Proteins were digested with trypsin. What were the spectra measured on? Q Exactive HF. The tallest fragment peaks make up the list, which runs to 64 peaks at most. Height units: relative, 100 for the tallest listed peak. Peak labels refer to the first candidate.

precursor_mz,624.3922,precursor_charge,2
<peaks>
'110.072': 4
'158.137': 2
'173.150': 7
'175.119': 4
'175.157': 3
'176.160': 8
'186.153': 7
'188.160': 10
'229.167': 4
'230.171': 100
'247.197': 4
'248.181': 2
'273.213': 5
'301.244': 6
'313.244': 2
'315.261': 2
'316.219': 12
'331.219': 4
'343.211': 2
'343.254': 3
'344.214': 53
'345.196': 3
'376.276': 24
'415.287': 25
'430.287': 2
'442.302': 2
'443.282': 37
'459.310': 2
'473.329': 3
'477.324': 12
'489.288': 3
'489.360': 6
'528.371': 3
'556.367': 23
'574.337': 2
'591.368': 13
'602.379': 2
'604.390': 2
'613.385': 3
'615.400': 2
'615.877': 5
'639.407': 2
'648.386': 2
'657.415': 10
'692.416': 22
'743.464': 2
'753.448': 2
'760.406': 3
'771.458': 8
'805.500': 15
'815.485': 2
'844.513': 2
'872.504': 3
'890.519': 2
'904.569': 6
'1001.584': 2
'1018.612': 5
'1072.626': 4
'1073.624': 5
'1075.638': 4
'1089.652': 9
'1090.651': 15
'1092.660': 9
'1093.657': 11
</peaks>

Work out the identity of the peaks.
  376.276 y1 +K(tmt)
  477.324 y2 +T
  591.368 y3 +N
  692.416 y4 +T
  805.500 y5 +L
  904.569 y6 +V
  344.214 b1 +(tmt)-N
  443.282 b2 +V
  556.367 b3 +L
  657.415 b4 +T
  771.458 b5 +N
  872.504 b6 +T
  459.310 y2-H2O
  574.337 y3-NH3
  639.407 b4-H2O
  753.448 b5-H2O
  316.219 a1
  415.287 a2
  528.371 a3
  743.464 a5
  844.513 a6
  615.877 parent-NH3²⁺
  230.171 intact tag

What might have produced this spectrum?
1. (tmt)-NVLTNTK(tmt) (99%)

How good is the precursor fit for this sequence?
Referenced to the computed m/z of 624.3898, the error is +3.8 ppm.

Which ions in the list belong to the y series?
y1, y2, y3, y4, y5 and y6.

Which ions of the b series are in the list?
b1, b2, b3, b4, b5 and b6.